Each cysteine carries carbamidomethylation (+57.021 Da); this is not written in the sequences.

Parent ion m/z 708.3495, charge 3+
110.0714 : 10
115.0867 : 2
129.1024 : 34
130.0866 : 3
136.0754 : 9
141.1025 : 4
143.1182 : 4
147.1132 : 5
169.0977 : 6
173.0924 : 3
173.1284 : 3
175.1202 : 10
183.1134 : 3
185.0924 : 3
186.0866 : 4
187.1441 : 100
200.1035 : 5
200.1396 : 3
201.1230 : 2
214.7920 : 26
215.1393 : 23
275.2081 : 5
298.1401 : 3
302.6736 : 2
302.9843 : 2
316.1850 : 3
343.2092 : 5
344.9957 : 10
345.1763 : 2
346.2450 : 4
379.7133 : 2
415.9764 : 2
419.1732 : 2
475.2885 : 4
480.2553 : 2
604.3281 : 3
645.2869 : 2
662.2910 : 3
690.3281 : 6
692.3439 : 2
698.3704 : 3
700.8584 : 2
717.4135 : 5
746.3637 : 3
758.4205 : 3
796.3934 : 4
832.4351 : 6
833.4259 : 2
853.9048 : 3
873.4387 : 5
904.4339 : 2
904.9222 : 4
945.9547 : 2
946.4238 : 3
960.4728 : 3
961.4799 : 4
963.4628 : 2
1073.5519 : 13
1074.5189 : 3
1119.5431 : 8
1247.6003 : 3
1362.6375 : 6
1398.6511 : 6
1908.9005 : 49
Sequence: TITTDTKDGASAEDLEEAKK - 99%
PTMs: none | Elemental formula: C87H147N23O38 | Theoretical neutral mass: 2122.0277 Da | Precursor error: -0.5 ppm | Share of listed intensity explained: 60% | Bonds covered: 15 of 19 | From protein: Pre-mRNA-processing protein 40A (LOC100825893, I1GXP7) | Position in protein: 383-402 | Measured neutral mass: 2122.027 Da | Residues the ladder does not order: T1-I2, T6-K7, G9-A10, S11-A12
Marked peaks:
129.1024,y1-H2O
130.0866,y1-NH3
147.1132,y1
187.1441,a2
200.1396,internal-AK
215.1393,b2
275.2081,y2
302.6736,y5²⁺
316.1850,b3
345.1763,internal-DTK
346.2450,y3
475.2885,y4
604.3281,y5
717.4135,y6
796.3934,y15²⁺
832.4351,y7
853.9048,y16²⁺
904.4339,y17²⁺
945.9547,y18-H2O²⁺
961.4799,y8
1119.5431,y10
1247.6003,y12
1362.6375,y13
1908.9005,y18

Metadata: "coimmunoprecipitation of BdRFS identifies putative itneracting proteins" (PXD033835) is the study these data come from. Derived from Brachypodium distachyon. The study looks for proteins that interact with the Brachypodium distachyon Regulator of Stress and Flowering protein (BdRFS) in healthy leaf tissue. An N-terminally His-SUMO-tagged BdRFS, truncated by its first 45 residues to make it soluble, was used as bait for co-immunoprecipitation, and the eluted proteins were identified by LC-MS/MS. Recorded for this sample: material: leaf; health: healthy; extract: co-immunoprecipitation eluate, in-gel trypsin digest. Protease: trypsin. Spectrometer: Q Exactive HF. Multiply charged fragments may be listed at their singly charged m/z, since the data were charge-deconvoluted.